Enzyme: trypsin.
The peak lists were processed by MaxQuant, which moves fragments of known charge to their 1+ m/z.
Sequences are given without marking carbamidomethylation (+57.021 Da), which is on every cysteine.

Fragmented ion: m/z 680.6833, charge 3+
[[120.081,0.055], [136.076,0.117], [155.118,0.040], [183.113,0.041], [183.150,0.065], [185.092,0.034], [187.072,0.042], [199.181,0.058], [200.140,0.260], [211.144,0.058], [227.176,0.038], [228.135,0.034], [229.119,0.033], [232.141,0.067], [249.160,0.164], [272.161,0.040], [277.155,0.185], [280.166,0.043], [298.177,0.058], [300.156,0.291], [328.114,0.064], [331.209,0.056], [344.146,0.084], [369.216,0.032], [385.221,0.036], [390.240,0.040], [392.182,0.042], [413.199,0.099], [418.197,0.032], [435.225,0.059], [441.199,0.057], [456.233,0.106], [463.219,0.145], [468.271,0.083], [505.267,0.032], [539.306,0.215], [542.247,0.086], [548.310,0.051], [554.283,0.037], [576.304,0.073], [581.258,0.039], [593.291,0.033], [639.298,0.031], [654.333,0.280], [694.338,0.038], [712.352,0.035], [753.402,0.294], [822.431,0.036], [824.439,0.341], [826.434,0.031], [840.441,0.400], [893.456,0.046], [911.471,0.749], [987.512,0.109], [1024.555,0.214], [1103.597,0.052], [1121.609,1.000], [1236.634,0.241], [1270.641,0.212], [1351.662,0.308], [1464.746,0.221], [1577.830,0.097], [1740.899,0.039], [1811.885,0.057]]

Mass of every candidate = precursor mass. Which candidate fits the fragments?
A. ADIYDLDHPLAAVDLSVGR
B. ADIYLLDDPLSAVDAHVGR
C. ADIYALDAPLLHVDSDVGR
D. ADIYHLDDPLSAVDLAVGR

B

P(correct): 0.99
Marked peaks: 136.076 imm(Y), 183.150 PL-CO internal, 187.072 b2, 199.181 LL-CO internal, 211.144 PL internal, 227.176 LL internal, 229.119 DI internal, 232.141 y2, 249.160 IY-CO internal, 272.161 a3, 277.155 IY internal, 280.166 PLS-H2O internal, 298.177 PLS internal, 300.156 b3, 328.114 DDP internal, 331.209 y3, 344.146 LDD internal, 369.216 PLSA internal, 390.240 IYL internal, 392.182 DIY internal, 435.225 a4, 441.199 LDDP internal, 463.219 b4, 468.271 y4, 505.267 DIYL internal, 539.306 y5, 548.310 a5, 576.304 b5, 654.333 y6, 753.402 y7, 824.439 y8, 893.456 y9-H2O, 911.471 y9, 1024.555 y10, 1103.597 y11-H2O, 1121.609 y11, 1236.634 y12, 1351.662 y13, 1464.746 y14, 1577.830 y15, 1740.899 y16